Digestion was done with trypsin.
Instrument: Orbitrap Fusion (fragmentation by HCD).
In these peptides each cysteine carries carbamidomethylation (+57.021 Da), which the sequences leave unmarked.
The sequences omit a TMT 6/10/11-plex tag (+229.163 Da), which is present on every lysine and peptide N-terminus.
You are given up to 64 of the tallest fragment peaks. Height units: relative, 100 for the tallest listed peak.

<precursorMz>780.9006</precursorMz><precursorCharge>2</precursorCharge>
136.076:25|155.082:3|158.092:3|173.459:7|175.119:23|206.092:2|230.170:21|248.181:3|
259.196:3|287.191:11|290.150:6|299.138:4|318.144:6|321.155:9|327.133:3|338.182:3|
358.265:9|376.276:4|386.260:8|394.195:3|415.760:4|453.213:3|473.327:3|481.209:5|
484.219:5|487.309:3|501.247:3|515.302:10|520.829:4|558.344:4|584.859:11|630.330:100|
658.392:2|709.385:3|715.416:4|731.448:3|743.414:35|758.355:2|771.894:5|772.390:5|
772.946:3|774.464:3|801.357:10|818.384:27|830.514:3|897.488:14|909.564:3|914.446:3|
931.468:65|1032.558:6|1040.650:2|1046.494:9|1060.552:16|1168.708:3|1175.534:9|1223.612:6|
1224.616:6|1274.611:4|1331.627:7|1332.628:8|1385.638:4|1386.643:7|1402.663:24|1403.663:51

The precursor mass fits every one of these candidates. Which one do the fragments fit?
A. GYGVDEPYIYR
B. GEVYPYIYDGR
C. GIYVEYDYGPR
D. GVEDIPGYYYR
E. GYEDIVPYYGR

Option D. b and y ion matches: 5 for A, 5 for B, 3 for C, 16 for D and 3 for E.

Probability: 0.99
Peak identities:
| m/z | ion |
|---|---|
| 136.076 | imm(Y) |
| 155.082 | int. PG |
| 158.092 | y1-NH3 |
| 175.119 | y1 |
| 230.170 | whole tag |
| 259.196 | a1 |
| 287.191 | b1 |
| 299.138 | int. YY-CO |
| 318.144 | int. PGY |
| 321.155 | y2-NH3 |
| 327.133 | int. YY |
| 338.182 | y2 |
| 358.265 | a2 |
| 386.260 | b2 |
| 481.209 | int. PGYY |
| 484.219 | y3-NH3 |
| 487.309 | a3 |
| 501.247 | y3 |
| 515.302 | b3 |
| 630.330 | b4 |
| 715.416 | a5 |
| 743.414 | b5 |
| 771.894 | prec-H2O++ |
| 772.390 | prec-NH3++ |
| 801.357 | y6-NH3 |
| 818.384 | y6 |
| 897.488 | b7 |
| 914.446 | y7-NH3 |
| 931.468 | y7 |
| 1032.558 | a8 |
| 1046.494 | y8 |
| 1060.552 | b8 |
| 1175.534 | y9 |
| 1223.612 | b9 |
| 1224.616 | b9 isotope |
| 1274.611 | y10 |